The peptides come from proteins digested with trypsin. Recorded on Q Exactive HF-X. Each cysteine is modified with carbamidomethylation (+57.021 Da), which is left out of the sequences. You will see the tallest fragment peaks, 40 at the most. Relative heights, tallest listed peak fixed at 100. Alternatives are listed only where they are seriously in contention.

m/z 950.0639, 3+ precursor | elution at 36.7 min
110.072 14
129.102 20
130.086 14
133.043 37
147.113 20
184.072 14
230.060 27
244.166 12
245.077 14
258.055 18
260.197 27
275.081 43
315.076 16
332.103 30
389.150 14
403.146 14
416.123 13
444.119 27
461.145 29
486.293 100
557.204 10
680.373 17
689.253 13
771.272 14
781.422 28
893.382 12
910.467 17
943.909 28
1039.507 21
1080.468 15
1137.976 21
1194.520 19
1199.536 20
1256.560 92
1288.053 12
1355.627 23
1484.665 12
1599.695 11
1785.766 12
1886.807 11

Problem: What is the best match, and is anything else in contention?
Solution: CNGELDCITGEDEVGCEETGHPEIK (prob. 99%)

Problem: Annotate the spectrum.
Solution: y4 486.293; y11 1256.560; b2 275.081; a1 133.043; b3 332.103; b4 461.145; y17²⁺ 943.909; y7 781.422; y2 260.197; b4-NH3 444.119; y12 1355.627; y9 1039.507; y20²⁺ 1137.976; y1-H2O 129.102; y10 1199.536; y1 147.113; y21²⁺ 1194.520; b2-NH3 258.055; y8 910.467; y6 680.373; b3-NH3 315.076; y19²⁺ 1080.468; internal ED 245.077; y1-NH3 130.086; internal TGED 403.146; internal LDC 389.150; imm H 110.072; b6 689.253; y16²⁺ 893.382; y13 1484.665; y16 1785.766; y14 1599.695; y17 1886.807; b5-NH3 557.204

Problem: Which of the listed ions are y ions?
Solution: y1, y2, y4, y6, y7, y8, y9, y10, y11, y12, y13, y14, y16, y17, y19, y20 and y21.

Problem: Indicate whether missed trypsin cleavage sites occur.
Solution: It has none.

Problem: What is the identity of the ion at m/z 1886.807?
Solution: The peak at m/z 1886.807 belongs to y17, i.e. the last 17 residues (TGEDEVGCEETGHPEIK), charge 1+.

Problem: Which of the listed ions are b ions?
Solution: b2, b3, b4 and b6.